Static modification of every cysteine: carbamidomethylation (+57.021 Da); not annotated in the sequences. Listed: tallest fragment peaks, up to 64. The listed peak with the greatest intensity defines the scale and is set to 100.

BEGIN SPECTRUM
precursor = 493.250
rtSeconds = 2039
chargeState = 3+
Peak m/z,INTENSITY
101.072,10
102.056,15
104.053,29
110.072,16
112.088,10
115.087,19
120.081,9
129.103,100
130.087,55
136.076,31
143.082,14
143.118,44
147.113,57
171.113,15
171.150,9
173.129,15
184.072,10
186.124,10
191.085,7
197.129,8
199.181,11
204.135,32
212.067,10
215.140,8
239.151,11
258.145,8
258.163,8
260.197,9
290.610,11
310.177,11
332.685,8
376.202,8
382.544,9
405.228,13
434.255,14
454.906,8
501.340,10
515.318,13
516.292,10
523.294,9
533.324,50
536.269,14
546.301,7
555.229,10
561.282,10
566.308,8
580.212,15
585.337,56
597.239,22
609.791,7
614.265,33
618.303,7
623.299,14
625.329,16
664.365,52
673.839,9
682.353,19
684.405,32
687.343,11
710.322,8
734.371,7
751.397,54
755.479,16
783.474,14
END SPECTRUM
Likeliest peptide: NNNRDLSMVRMK
Confidence: 0.99
Calculated monoisotopic mass: 1476.7290 Da | Share of listed intensity explained: 48% | Backbone bonds with an ion: 8 of 11 | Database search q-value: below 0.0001 | Protein match: Calcium load-activated calcium channel (Tmco1, Q921L3) | Neutral mass: 1476.728 Da | Order not fixed by the main ion series: N3-D5, R10-M11
Marked peaks:
147.113  y1
434.255  y3
533.324  y4
664.365  y5
332.685  y5²⁺
751.397  y6
376.202  y6²⁺
625.329  y10²⁺
682.353  y11²⁺
614.265  b5
129.103  y1-H2O
130.087  y1-NH3
516.292  y4-NH3
734.371  y6-NH3
673.839  y11-NH3²⁺
212.067  b2-NH3
597.239  b5-NH3
710.322  b6-NH3
104.053  imm. M
112.088  imm. R-NH3

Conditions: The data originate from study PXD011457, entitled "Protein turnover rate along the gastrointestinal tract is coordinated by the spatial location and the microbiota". Sample species: Mus musculus. Experimental condition: fraction: SAX fraction pH 11. Digestion protease: trypsin. Which fragmentation method? HCD.